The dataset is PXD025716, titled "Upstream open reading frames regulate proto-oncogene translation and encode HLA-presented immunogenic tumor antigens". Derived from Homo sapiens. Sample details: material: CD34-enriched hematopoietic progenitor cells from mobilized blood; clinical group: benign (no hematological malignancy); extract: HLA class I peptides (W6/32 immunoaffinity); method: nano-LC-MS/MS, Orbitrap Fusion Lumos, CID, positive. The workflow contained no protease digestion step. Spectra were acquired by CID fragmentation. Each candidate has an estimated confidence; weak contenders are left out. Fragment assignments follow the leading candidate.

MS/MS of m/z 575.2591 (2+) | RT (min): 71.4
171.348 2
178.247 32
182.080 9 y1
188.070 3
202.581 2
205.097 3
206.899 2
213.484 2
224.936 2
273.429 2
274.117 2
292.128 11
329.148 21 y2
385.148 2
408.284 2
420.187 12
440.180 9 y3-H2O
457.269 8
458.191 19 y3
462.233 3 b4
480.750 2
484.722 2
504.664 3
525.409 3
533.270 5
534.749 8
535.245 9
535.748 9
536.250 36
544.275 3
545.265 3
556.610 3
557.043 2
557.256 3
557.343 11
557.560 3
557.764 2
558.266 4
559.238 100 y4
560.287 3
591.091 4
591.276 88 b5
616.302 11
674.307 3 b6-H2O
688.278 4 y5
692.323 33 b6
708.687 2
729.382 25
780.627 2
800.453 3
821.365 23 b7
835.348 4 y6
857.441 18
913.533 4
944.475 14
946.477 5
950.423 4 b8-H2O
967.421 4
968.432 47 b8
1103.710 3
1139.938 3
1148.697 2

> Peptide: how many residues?
The peptide is 9 residues long.

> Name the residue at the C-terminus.
Tyrosine (Y)

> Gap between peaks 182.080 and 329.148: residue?
Gap 147.068: phenylalanine (F), residue mass 147.068.

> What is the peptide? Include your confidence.
  VSQFETEFY (99%)
Another precursor seems to contribute: RMWAAIQSW/2 at m/z 574.79, with y1 205.10, y2 292.13, y3 420.19, y4 533.27, b4 545.27, b5 616.30, b6 729.38, b7 857.44, b8 944.48